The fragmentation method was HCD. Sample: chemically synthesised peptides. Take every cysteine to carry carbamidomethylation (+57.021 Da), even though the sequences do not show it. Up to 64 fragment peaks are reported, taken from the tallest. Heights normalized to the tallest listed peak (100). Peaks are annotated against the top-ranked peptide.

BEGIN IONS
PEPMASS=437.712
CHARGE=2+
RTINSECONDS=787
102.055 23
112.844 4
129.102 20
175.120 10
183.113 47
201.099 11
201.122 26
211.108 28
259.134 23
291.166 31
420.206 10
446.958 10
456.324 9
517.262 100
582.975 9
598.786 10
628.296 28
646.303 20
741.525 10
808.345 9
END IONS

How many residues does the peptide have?
Residue count: 8.

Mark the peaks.
291.166 -> y3 +GSK; 420.206 -> y4 +E; 517.262 -> y5 +P; 259.134 -> y5^2+; 646.303 -> y6 +E; 129.102 -> y1-H2O; 628.296 -> y6-H2O; 211.108 -> b2-H2O; 102.055 -> a1; 201.122 -> a2

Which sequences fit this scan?
EVEPEGSK
Confidence in the match: almost certain, 99%